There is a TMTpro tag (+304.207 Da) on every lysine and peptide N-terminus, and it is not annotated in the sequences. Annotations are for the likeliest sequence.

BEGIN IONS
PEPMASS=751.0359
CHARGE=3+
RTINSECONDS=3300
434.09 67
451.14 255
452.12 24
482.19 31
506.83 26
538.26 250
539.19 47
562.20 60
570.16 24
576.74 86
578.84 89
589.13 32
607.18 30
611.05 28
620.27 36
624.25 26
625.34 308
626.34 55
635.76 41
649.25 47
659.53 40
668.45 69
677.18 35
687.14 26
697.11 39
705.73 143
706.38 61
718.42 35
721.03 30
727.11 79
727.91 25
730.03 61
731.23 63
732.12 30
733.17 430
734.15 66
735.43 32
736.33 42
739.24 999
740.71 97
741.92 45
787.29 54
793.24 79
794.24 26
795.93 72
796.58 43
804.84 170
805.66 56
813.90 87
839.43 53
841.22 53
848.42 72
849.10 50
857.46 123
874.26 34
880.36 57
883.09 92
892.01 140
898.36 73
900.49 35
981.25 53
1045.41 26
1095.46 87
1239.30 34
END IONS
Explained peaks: y_1 +K 451.14; y_2 +S 538.26; y_3 +S 625.34; y_5 +SE 841.22; y_6 +G 898.36; y_9++ +GSN 578.84; y_10++ +N 635.76; b_1 +E 434.09; b_2 +Q 562.20; b_3 +S 649.25; b_7 981.25; b_8 +N 1095.46; b_9++ +G 576.74; b_12++ +SNG 705.73; b_14++ +SE 813.90; b_15++ +S 857.46; y_4-H2O 736.33; b_14-H2O++ 804.84; b_16-H2O++ 892.01; b_13-H2O++ or b_13-NH3++ 740.71; y_1 isotope 452.12; y_3 isotope 626.34
Potential peptides:
  EQSGSSTNGSNGSESSK - 99%
Modifications: only the fixed ones
Monoisotopic mass: 2250.0857 Da
Precursor error: +0.1 ppm
Share of listed intensity explained: 42%
Measured neutral mass: 2250.086 Da
Residues whose order the peaks leave open: G4-T7, S10-N11, S13-E14

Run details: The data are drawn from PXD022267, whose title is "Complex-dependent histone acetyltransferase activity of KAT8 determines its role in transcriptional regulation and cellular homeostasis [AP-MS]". The sample was sourced from Homo sapiens. Digestion protease: trypsin. Instrument: Orbitrap Fusion Lumos (fragmentation by CID). Fragment tolerance: 0.5 m/z.